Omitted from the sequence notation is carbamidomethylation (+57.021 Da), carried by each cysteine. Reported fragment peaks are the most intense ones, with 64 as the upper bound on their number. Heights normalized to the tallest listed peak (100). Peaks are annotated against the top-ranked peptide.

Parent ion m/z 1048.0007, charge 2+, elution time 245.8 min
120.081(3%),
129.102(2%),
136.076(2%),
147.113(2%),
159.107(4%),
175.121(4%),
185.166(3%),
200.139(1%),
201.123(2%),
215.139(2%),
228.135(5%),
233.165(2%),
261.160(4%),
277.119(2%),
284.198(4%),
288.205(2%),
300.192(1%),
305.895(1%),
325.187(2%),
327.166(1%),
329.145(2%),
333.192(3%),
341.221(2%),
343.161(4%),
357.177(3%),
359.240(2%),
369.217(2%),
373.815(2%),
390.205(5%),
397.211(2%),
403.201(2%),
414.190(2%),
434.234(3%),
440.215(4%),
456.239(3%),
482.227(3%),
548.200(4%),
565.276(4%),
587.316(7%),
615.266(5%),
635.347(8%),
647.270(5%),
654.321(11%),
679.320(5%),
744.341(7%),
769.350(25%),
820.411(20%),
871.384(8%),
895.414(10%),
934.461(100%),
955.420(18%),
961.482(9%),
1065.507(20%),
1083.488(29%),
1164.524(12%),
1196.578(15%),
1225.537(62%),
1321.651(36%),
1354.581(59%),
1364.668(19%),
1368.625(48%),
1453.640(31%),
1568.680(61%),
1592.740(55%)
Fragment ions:
  175.12 y1+
  288.21 y2+
  359.24 y3+
  635.35 y5+
  934.46 y8+
  1065.51 y9+
  1225.54 y10+
  1354.58 y11+
  1453.64 y12+
  1568.68 y13+
  300.19 b3+
  397.21 b4-NH3+
  200.14 internal-LN-CO
  228.14 internal-LN
  277.12 internal-FE
  341.22 internal-LNL
  343.16 internal-NLD
  647.27 internal-PSDFEA
  120.08 imm(F)
Top hit: SVLNLDVECMPSDFEALR
Confidence in the match: 0.99
Also possible: none close
PTMs: only the fixed ones; Monoisotopic mass: 2093.9762 Da; Mass error: +5.1 ppm; Bond coverage: 11 of 17; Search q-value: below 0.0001; From protein: Putative septum formation protein maf (TGRH88_009560, A0A7J6KEV7); Position in protein: 94-111; Precursor neutral mass: 2093.987 Da

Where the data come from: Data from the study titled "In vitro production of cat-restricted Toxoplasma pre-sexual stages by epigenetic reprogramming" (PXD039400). Species listed for the study: Homo sapiens and Toxoplasma gondii RH. Sample details: strain: RH AP2XII-1 mAID / AP2XI-2 mAID; material: infected human foreskin fibroblast cells; genotype: AP2XII-1 and AP2XI-2 conditional double knockdown (auxin-inducible degron); treatment: indole-3-acetic acid (AP2 depletion); time: 48 h; medium: DMEM with 10% fetal bovine serum. The peptides result from digestion with trypsin. The spectra were recorded on Q Exactive HF.